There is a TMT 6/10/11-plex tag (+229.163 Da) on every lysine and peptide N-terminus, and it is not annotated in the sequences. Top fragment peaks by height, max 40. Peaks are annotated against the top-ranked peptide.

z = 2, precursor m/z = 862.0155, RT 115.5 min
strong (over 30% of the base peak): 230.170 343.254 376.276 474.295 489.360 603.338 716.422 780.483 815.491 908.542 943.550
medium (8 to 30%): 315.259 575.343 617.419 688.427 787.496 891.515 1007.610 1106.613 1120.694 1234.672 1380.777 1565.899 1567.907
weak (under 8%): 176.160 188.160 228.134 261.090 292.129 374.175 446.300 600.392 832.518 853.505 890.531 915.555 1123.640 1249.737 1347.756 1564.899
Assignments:
376.276: y1 +K
489.360: y2 +L
617.419: y3 +Q
780.483: y4 +Y
908.542: y5 +Q
1007.610: y6 +V
1120.694: y7 +L
1249.737: y8 +E
1380.777: y9 +M
343.254: b1 +L
474.295: b2 +M
603.338: b3 +E
716.422: b4 +L
815.491: b5 +V
943.550: b6 +Q
1106.613: b7 +Y
1234.672: b8 +Q
1347.756: b9 +L
600.392: y3-NH3
891.515: y5-NH3
315.259: a1
446.300: a2
575.343: a3
688.427: a4
787.496: a5
915.555: a6
853.505: p-NH3(2+)
228.134: int VQ
261.090: int ME
292.129: int QY
374.175: int MEL
230.170: whole tag
Possible peptides:
1. LMELVQYQLK	very high
Precursor mass error: +0.5 ppm
Intensity explained: 93%
Bond coverage: 9 of 9
Source protein: Glutamate decarboxylase (Gad1, P20228)
Taxon: Drosophila melanogaster
Observed mass: 1722.016 Da

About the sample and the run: Species sampled: Drosophila melanogaster. Experimental condition: run type: fraction series; strain: w1118; material: thorax (skeletal muscle), male; mixed conditions: age 1 week and 8 weeks; fraction: 14. Cleavage enzyme: trypsin. Which instrument and fragmentation? Orbitrap Fusion and HCD.